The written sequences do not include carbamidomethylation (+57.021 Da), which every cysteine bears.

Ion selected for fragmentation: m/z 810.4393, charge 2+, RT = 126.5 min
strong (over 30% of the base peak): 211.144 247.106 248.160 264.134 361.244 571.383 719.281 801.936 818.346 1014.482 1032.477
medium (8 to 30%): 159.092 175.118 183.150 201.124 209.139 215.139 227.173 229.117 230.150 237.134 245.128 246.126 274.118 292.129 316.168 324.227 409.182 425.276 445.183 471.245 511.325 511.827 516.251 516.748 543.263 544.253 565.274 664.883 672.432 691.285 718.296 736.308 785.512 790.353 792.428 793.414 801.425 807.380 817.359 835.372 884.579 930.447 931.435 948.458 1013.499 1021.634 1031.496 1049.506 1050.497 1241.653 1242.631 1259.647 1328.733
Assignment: QYSGYHVITPLLTK, probability 0.99
Molecular formula: C76H118N18O21; Monoisotopic mass: 1618.8719 Da; Intensity explained: 77%; Protein: Extra-cytoplasmic Solute Receptor (bug, Q1LLH4); Residues: 96-109; Protein's organism: Cupriavidus metallidurans; Observed mass: 1618.864 Da; Order taken from the database: Q1-Y2, S3-Y5, P10-L11, T13-K14
Fragment matches: 183.150 (internal PL-CO); 209.139 (internal HV-CO); 211.144 (internal PL); 215.139 (internal IT); 227.173 (internal LL); 230.150 (y2-H2O); 237.134 (internal HV); 248.160 (y2); 264.134 (a2); 274.118 (b2-H2O); 292.129 (b2); 324.227 (internal PLL); 361.244 (y3); 409.182 (b7-H2O²⁺); 425.276 (internal ITPL); 445.183 (internal SGYH); 511.325 (y9²⁺); 516.251 (b9-H2O²⁺); 516.748 (b9-NH3²⁺); 565.274 (b10-NH3²⁺); 571.383 (y5); 664.883 (y12²⁺); 672.432 (y6); 718.296 (b6-H2O); 719.281 (b6-NH3); 736.308 (b6); 785.512 (y7); 801.425 (p-H2O²⁺); 801.936 (p-NH3²⁺); 807.380 (a7); 817.359 (b7-H2O); 818.346 (b7-NH3); 835.372 (b7); 884.579 (y8); 930.447 (b8-H2O); 931.435 (b8-NH3); 948.458 (b8); 1021.634 (y9); 1031.496 (b9-H2O); 1032.477 (b9-NH3); 1049.506 (b9); 1242.631 (b11-NH3); 1259.647 (b11)

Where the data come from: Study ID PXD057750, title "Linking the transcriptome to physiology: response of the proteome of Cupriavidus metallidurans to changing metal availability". The sample material stems from Cupriavidus metallidurans CH34. Sample conditions: medium: Tris-buffered mineral salt medium with sodium gluconate. Proteolysis was carried out with trypsin. The fragmentation method was HCD, and the measurements were made on Orbitrap Exploris 480.